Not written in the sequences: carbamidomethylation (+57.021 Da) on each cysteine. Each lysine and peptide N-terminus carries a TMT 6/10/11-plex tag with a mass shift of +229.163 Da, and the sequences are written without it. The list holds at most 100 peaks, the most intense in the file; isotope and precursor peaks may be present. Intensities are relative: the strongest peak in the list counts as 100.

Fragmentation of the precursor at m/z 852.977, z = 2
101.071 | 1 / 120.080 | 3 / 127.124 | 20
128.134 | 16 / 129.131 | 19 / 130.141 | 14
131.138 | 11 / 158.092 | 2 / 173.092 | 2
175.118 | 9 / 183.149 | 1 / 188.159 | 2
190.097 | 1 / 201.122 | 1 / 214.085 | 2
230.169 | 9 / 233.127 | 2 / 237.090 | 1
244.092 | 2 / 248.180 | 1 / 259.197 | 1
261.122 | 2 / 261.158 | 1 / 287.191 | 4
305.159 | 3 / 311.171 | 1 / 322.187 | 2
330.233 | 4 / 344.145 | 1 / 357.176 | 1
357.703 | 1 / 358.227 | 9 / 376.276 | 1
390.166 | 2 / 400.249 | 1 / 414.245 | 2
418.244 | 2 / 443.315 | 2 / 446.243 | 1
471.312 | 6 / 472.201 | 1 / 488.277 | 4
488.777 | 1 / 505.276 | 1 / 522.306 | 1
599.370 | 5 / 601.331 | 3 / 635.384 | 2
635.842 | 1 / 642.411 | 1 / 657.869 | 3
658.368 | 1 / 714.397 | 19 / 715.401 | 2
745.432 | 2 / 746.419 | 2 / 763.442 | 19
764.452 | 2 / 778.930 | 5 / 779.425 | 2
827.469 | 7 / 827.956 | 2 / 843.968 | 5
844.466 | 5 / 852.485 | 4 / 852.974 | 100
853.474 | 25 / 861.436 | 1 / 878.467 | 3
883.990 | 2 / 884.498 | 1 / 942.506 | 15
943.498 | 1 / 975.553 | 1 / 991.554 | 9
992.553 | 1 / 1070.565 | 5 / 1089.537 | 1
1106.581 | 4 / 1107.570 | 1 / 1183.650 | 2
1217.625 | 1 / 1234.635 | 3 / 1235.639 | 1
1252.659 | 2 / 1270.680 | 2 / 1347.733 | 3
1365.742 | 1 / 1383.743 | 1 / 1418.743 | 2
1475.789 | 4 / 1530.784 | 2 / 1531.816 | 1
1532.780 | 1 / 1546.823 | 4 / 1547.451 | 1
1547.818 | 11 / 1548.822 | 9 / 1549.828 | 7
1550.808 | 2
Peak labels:
prec(2+) 852.974
prec(2+) isotope 853.474
reporter 127.124
b5 714.397
y6 763.442
reporter 129.131
reporter 128.134
b7 942.506
reporter 130.141
reporter 131.138
b2 358.227
y8 991.554
y1 175.118
whole tag 230.169
b3 471.312
b8 1070.565
b4 599.370
prec-H2O(2+) 843.968
prec-H2O(2+) isotope 844.466
a2 330.233
b1 287.191
y9 1106.581
imm(F) 120.080
y7 878.467
y11 1347.733
y10 1234.635
y2-NH3 305.159
y6 isotope 764.452
y2 322.187
y1-NH3 158.092
b10 1270.680
int QD 244.092
b10-H2O 1252.659
b9 1183.650
y6-NH3 746.419
b5 isotope 715.401
y5 635.384
y6-H2O 745.432
a3 443.315
y3-NH3 418.244
y10 isotope 1235.639
y8 isotope 992.553
imm(Q) 101.071
y4 522.306
int LS 201.122
b11-H2O 1365.742
y4-NH3 505.276
a1 259.197
int QDID 472.201
int LF 261.158
y7-NH3 861.436
int LQD 357.176
int DID 344.145
Possible identities: {"GALQDIDQLSLFR": "99%"}
Mods: only the fixed ones
Molecular formula: C73[13C]4H126N19[15N]O23
Theoretical neutral mass: 1703.9409 Da
Explained intensity: 78%
Bond coverage: 12 of 12
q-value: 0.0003
Protein's organism: Gallus gallus
Neutral mass: 1703.939 Da
Residues the ladder does not order: none

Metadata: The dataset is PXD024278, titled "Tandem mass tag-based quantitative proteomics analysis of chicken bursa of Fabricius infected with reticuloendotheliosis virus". Sample source (organism): Gallus gallus. Recorded for this sample: strain: specific-pathogen-free chicken; material: bursa of Fabricius; fraction: 5. For digestion, trypsin was used. Spectra were recorded on Q Exactive Plus using HCD fragmentation.